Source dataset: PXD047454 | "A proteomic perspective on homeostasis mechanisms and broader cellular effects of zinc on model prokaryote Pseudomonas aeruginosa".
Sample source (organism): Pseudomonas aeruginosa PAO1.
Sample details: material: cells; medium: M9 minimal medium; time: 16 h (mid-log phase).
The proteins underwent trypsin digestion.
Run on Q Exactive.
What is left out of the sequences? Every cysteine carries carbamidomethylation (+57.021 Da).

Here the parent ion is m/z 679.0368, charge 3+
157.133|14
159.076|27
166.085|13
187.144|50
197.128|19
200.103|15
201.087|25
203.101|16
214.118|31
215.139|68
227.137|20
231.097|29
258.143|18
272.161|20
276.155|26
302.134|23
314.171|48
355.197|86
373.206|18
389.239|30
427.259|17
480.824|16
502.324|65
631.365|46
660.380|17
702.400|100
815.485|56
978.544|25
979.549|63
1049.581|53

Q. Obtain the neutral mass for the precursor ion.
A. By the relation M = (m/z − 1.00728) × 3, M is 2034.089 Da.

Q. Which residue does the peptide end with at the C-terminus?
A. K, that is, lysine.

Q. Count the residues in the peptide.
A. Length: 19 residues.

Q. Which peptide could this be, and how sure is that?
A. SAITITEAAQAYLAELLEK - near certain, 99%

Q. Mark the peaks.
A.
159.076  b(2)
187.144  IT-CO internal
197.128  IT-H2O internal
200.103  AQ internal
201.087  EA internal
203.101  TE-CO internal
215.139  IT internal
231.097  TE internal
258.143  y(2)-H2O
272.161  b(3)
276.155  y(2)
302.134  TEA internal
314.171  LAE internal
355.197  b(4)-H2O
373.206  b(4)
389.239  y(3)
502.324  y(4)
631.365  y(5)
702.400  y(6)
815.485  y(7)
978.544  y(8)
1049.581  y(9)